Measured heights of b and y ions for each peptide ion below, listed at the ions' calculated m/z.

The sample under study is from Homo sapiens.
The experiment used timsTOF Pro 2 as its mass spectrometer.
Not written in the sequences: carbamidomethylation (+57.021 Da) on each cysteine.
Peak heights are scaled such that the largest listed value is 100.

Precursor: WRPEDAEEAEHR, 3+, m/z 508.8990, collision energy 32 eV
343.188(100) b2
441.220(31) y3
512.258(27) y4
569.283(63) b4
641.300(44) y5
684.310(50) b5
755.347(57) b6
770.343(51) y6
884.390(72) b7
1013.432(32) b8

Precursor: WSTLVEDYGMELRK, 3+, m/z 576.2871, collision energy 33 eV
416.298(58) y3
448.737(63) y7^2
506.250(100) y8^2
545.341(80) y4
570.771(70) y9^2
587.319(54) b5
620.306(57) y10^2
676.381(40) y5
676.848(63) y11^2
716.361(72) b6
727.371(54) y12^2
733.403(59) y6
770.887(33) y13^2
831.388(36) b7
896.466(46) y7
994.452(50) b8
1011.493(31) y8
1140.535(43) y9
1239.604(45) y10

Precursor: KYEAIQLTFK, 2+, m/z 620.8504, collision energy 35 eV
294.181(50) y2
395.229(55) y3
492.245(14) b4
508.313(45) y4
605.329(73) b5
636.372(64) y5
733.388(35) b6
749.456(45) y6
820.493(15) y7
846.472(56) b7
947.520(100) b8
949.535(11) y8
1112.599(46) y9

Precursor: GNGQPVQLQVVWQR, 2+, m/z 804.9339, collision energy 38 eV
229.093(60) b3
303.178(30) y2
357.152(70) b4
454.204(57) b5
489.257(60) y3
553.273(65) b6
588.325(99) y4
681.331(89) b7
687.394(23) y5
794.416(43) b8
815.452(100) y6
922.474(51) b9
928.536(24) y7
1021.543(21) b10
1056.595(70) y8
1120.611(21) b11
1155.663(8) y9
1252.716(73) y10

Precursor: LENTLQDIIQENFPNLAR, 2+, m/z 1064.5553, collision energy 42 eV
359.240(91) y3
570.336(93) y5
571.309(61) b5
699.367(28) b6
717.404(77) y6
814.394(89) b7
831.447(59) y7
927.478(95) b8
960.490(85) y8
1088.548(100) y9
1314.716(25) y11
1557.802(40) y13
1558.775(63) b13
1670.886(12) y14